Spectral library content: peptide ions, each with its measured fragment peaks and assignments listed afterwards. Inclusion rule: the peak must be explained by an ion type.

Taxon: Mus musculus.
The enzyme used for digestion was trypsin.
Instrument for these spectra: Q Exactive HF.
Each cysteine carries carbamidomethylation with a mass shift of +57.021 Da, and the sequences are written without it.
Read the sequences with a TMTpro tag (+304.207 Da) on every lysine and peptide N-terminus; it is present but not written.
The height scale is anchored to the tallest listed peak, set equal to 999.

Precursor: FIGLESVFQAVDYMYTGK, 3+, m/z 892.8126
120.081	999	Imm-F
136.076	601	Imm-Y
143.118	85	int. IG-CO
171.113	120	int. IG
200.103	105	int. QA
243.134	86	int. LE
251.102	93	int. DY-CO
276.134	456	int. FQ
279.097	100	int. DY
286.139	85	int. AVD
305.214	330	tag ion
347.171	186	int. FQA
424.288	85	a1
451.320	775	y1
452.283	464	b1
508.342	908	y2
565.367	400	b2
609.389	741	y3
622.389	711	b3
707.479	80	a4
735.473	597	b4
754.441	80	y4-H2O
772.453	607	y4
864.516	471	b5
903.494	168	y5
933.538	836	b6-H2O
951.548	585	b6
1022.622	82	a7
1032.606	410	b7-H2O
1050.616	426	b7
1066.557	98	y6
1181.583	97	y7
1197.685	201	b8
Reliability: near certain, 99%